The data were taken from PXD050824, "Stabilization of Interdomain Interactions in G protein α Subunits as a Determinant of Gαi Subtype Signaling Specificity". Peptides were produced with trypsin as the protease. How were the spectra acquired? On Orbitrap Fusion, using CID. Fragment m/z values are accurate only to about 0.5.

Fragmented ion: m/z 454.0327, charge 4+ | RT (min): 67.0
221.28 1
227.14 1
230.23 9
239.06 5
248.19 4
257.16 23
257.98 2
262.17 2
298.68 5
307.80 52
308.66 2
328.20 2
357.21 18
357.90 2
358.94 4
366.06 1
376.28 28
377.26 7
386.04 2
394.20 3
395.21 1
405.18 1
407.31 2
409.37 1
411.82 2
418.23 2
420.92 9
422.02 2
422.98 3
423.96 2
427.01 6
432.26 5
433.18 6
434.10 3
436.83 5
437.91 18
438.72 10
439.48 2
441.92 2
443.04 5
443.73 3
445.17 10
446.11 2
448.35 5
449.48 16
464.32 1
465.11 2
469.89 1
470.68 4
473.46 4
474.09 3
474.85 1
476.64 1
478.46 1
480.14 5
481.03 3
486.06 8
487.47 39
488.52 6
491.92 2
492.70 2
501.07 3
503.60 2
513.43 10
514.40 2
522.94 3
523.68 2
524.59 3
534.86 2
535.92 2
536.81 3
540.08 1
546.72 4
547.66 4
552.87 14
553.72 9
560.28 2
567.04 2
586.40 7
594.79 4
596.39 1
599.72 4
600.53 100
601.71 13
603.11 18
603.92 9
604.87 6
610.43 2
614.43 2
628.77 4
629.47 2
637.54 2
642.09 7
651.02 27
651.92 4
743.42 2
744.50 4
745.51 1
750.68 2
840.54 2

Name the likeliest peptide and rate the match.
(+229.16)-SSIK(+229.16)VPETHK(+229.16) (very high)

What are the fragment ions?
257.16 [y2^2], 307.80 [y3^2], 376.28 [y1], 377.26 [y1 13C], 420.92 [y5^2], 437.91 [b4^2], 487.47 [b5^2], 513.43 [y2], 514.40 [y2 13C], 600.53 [b7^2], 614.43 [y3], 651.02 [b8^2]

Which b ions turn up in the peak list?
b4, b5, b7 and b8.

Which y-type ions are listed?
y1, y2, y3 and y5.